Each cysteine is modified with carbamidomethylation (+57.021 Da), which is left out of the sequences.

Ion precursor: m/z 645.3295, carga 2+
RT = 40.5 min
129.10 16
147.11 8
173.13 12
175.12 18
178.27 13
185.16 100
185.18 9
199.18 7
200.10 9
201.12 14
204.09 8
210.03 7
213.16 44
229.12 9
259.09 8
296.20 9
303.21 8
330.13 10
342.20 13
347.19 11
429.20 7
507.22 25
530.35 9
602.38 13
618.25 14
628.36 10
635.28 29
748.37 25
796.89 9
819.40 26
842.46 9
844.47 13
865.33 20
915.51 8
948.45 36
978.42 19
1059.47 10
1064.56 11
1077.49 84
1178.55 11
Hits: {"LVEEAIQCAEK": "90%"}
Mods: only the fixed ones
Theoretical neutral mass: 1288.6333 Da
Mass error: +8.6 ppm
Bonds covered: 8 of 10
Residues whose order the peaks leave open: L1-V2, A9-E10
Annotated peaks: 185.16 [a2] | 1077.49 [y9] | 213.16 [b2] | 948.45 [y8] | 635.28 [y5] | 819.40 [y7] | 507.22 [y4] | 748.37 [y6] | 129.10 [y1-H2O] | 618.25 [y5-NH3] | 201.12 [int(VE-CO)] | 342.20 [b3] | 347.19 [y3] | 1059.47 [y9-H2O] | 330.13 [int(EEA)] | 229.12 [int(VE)] | 259.09 [int(EE)] | 147.11 [y1] | 429.20 [int(VEEA)]

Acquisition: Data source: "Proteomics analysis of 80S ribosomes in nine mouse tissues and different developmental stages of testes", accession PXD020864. Sampled organism(s): Mus musculus. The digest was prepared with trypsin. Run on Orbitrap Fusion Lumos, fragmented with HCD.